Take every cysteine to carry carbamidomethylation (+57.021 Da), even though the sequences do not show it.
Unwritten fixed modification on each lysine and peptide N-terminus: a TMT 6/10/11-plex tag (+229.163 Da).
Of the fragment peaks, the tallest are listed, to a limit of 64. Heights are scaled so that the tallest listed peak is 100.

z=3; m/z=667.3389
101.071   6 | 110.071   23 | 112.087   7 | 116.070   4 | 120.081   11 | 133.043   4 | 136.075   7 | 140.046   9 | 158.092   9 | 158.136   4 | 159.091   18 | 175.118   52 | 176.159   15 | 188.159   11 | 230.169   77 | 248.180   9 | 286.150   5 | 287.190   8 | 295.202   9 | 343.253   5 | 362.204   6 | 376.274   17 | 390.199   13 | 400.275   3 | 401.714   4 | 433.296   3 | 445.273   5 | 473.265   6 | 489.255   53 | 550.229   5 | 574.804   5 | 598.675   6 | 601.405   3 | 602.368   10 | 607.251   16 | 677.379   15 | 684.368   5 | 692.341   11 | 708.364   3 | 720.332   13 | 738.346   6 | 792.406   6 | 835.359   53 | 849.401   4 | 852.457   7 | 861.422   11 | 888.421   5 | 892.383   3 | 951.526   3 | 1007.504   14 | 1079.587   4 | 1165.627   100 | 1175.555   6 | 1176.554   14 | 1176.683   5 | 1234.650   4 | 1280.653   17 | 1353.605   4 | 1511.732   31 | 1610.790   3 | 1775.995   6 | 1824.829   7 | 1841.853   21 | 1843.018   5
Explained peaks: 175.118 (y1), 489.255 (y3), 1165.627 (y7), 1280.653 (y8), 1610.790 (y11), 390.199 (b1), 550.229 (b2), 607.251 (b3), 720.332 (b4), 835.359 (b5), 892.383 (b6), 1511.732 (b9), 849.401 (b10 2+), 158.092 (y1-NH3), 286.150 (y2-NH3), 574.804 (y7-NH3 2+), 362.204 (a1), 692.341 (a4), 677.379 (internal-N(deam)GFK), 101.071 (imm. Q), 112.087 (imm. R-NH3), 120.081 (imm. F), 133.043 (imm. C(cam)), 159.091 (imm. W), 230.169 (cleaved tag)
Putative peptide: CCGIN(deam)GFKDWQR
Probability: 90%
Modifications: deamidation on N5
Formula: C81[13C]8H136N22[15N]2O24S2
Monoisotopic mass: 1998.9810 Da
Precursor error: +6.9 ppm
Intensity explained: 65%
Bonds covered: 9 of 11
Stretches of unproven order: F7-D9

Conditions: Source species: Nematostella vectensis. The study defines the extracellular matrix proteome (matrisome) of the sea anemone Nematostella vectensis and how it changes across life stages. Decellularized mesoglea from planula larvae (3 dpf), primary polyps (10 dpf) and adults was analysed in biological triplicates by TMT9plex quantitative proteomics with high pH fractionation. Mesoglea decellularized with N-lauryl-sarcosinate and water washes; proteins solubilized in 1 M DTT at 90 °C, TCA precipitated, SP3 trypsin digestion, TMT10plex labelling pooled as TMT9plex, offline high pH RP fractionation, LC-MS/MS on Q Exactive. Protein digestion was performed with trypsin. Mass spectrometer used: Q Exactive.